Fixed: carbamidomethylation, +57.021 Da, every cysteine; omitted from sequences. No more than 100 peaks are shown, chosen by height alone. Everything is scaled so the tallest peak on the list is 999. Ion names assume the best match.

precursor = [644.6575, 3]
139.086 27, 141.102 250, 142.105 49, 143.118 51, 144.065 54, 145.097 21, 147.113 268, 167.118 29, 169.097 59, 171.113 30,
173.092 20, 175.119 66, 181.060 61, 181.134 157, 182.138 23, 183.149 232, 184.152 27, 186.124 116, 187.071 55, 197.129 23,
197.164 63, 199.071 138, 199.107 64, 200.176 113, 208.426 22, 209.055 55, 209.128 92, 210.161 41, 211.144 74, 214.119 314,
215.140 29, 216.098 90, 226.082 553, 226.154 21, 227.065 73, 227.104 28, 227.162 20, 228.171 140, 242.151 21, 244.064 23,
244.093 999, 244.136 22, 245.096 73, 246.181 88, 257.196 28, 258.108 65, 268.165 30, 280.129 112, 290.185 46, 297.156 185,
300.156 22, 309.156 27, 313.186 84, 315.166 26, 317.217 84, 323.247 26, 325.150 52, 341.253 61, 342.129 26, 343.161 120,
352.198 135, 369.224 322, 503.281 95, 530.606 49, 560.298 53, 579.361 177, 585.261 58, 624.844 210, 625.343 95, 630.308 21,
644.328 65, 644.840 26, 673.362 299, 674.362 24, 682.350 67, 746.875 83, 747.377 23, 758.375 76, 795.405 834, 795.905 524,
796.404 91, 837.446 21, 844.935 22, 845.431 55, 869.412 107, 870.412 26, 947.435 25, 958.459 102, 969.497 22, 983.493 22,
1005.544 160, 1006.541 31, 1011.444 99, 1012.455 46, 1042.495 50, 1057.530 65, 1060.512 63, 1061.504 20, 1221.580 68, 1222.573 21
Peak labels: 141.102 = int(PA-CO) | 142.105 = int(PA-CO) M+1 | 169.097 = int(PA) | 175.119 = y1 | 183.149 = int(PL-CO) | 184.152 = int(PL-CO) M+1 | 186.124 = int(NV-CO) | 197.129 = int(VP) | 199.107 = int(PE-CO) | 211.144 = int(PL) | 214.119 = int(NV) | 216.098 = a2 | 226.082 = b2-H2O | 227.065 = b2-NH3 | 227.104 = int(PE) | 244.093 = b2 | 245.096 = b2 M+1 | 290.185 = y5++ | 315.166 = a3 | 325.150 = b3-H2O | 342.129 = int(PED) | 343.161 = b3 | 352.198 = y3-NH3 | 369.224 = y3 | 503.281 = y10++ | 530.606 = y15+++ | 579.361 = y5 | 585.261 = int(PEDSR) | 624.844 = y12++ | 625.343 = y12++ M+1 | 673.362 = y13-H2O++ | 682.350 = y13++ | 746.875 = y14++ | 747.377 = y14++ M+1 | 795.405 = y15++ | 795.905 = y15++ M+1 | 796.404 = y15++ M+2 | 837.446 = y8 | 844.935 = y16++ | 1005.544 = y10 | 1006.541 = y10 M+1
Putative IDs:
1) ENVPEDSRPASGNPLPPR | high, 99%
Elemental formula: C81H130N26O29
Precursor mass error: +0.5 ppm
Bonds covered: 10 of 17
From protein: SH3 domain-binding glutamic acid-rich-like protein 1 (SH3BGRL, A0A674H4A9)
Taxon: Taeniopygia guttata
Neutral mass: 1930.951 Da

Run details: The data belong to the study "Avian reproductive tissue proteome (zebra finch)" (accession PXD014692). Sample from Taeniopygia guttata. enzyme=trypsin. Setup: Q Exactive, HCD.